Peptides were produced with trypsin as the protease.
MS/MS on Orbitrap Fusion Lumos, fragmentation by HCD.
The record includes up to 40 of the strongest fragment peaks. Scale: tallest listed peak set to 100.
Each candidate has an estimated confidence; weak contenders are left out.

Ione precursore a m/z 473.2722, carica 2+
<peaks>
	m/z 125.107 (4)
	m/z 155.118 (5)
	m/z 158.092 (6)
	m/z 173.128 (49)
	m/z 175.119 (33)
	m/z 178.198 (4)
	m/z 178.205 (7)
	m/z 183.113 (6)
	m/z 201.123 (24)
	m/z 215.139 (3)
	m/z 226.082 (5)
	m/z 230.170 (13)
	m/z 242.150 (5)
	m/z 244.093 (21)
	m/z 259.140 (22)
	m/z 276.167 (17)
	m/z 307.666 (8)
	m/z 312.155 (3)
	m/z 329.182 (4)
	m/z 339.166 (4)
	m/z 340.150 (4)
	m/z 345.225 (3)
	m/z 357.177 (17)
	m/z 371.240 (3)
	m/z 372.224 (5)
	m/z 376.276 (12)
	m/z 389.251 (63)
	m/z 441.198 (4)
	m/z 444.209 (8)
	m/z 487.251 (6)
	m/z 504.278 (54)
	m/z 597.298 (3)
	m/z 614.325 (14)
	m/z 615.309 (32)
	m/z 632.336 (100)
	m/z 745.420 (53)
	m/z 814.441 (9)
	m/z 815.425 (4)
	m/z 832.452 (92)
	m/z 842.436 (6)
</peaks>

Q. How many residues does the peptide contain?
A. It contains 8 residues.

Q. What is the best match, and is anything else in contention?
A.
1. LSIQDITR - 99%

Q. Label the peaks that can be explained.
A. 158.092: y1-NH3, 173.128: a2, 175.119: y1, 183.113: b2-H2O, 201.123: b2, 215.139: int IT, 242.150: int IQ, 244.093: int QD, 259.140: y2-NH3, 276.167: y2, 307.666: y5-H2O^2+, 329.182: int SIQ, 357.177: int IQD, 371.240: y3-H2O, 372.224: y3-NH3, 389.251: y3, 444.209: int SIQD, 487.251: y4-NH3, 504.278: y4, 614.325: y5-H2O, 615.309: y5-NH3, 632.336: y5, 745.420: y6, 814.441: y7-H2O, 815.425: y7-NH3, 832.452: y7

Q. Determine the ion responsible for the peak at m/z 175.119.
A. m/z 175.119 is y1: the last residue (R), charge 1+.

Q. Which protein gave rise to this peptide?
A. Indoleamine 2,3-dioxygenase 2 (Ido2, Q8R0V5), residues 209 to 216.

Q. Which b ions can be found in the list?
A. b2.